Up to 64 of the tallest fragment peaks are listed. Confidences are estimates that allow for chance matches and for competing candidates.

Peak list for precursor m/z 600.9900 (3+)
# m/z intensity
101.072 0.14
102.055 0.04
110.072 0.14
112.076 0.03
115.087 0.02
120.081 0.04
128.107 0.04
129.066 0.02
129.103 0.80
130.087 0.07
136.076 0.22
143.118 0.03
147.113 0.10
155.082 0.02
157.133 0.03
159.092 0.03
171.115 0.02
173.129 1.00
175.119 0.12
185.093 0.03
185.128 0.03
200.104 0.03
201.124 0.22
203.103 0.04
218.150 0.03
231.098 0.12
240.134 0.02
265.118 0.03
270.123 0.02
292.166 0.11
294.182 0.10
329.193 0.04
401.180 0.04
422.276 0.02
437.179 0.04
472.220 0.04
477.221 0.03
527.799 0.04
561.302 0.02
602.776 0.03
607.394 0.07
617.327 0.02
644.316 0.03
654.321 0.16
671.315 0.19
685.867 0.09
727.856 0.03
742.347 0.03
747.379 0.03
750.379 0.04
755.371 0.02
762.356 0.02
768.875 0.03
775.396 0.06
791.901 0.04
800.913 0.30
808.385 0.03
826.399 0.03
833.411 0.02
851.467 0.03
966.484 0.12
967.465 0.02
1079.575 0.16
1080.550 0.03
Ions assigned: y_1 at 147.113; y_2 at 294.182; y_3 at 422.276; y_5 at 607.394; y_7 at 851.467; y_8 at 966.484; y_9 at 1079.575; y_11(2+) at 685.867; y_13(2+) at 800.913; b_2 at 201.124; y_1-18 at 129.103; y_1-17 at 130.087; a_2 at 173.129; int(TE-28) at 203.103; int(TE) at 231.098; int(YK) at 292.166; immonium E at 102.055; immonium F at 120.081; immonium Y at 136.076
Interpretation: TVTEYKIDEDGKKFK - fairly high
Mods: none | Precursor error: +9.8 ppm | Organism: Homo sapiens | Measured neutral mass: 1799.948 Da

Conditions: Source species: Homo sapiens. Recorded for this sample: material: peripheral blood mononuclear cells; treatment: inflammatory stimulation plus dexamethasone; extract: nuclear proteins; method: Q Exactive LC-MS/MS. The protease here was trypsin. Peptide fragmentation: HCD.